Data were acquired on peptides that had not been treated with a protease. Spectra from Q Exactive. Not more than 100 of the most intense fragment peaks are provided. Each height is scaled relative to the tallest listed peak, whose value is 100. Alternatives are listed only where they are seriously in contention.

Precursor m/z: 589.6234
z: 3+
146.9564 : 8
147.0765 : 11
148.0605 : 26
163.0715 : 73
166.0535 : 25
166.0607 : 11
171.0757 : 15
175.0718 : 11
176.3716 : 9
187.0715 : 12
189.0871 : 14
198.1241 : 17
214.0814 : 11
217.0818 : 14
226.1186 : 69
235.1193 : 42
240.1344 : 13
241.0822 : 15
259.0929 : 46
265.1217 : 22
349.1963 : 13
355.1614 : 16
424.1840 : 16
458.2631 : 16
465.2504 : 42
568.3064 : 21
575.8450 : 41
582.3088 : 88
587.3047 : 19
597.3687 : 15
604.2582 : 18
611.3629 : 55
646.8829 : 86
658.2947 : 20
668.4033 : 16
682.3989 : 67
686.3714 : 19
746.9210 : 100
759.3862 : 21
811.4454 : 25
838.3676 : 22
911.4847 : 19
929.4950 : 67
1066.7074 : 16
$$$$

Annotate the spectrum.
| m/z | ion |
|---|---|
| 163.0715 | y(2) +SG |
| 604.2582 | y(6) |
| 838.3676 | y(8) +PH |
| 217.0818 | b(2) +SE |
| 458.2631 | b(4) +KL |
| 587.3047 | b(5) +E |
| 686.3714 | b(6) +V |
| 929.4950 | b(8) +KD |
| 465.2504 | b(8)++ |
| 582.3088 | b(10)++ +PH |
| 759.3862 | b(13)++ +PQE |
| 911.4847 | b(8)-H2O |
| 189.0871 | a(2) |
| 355.1614 | internal-PQE |

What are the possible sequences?
SEKLEVKDPHPQESSG (prob. 99%)

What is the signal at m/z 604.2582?
That's y(6) at m/z 604.2582, in other words the last 6 residues (PQESSG), charge 1+.

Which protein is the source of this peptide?
Amyloid beta precursor protein binding family B member 2 (Apbb2, Q9DBR4, Mus musculus), residues 132 to 147.

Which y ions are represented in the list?
y2, y6 and y8.

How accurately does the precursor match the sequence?
The calculated value is m/z 589.6234, and the resulting error is +0.1 ppm.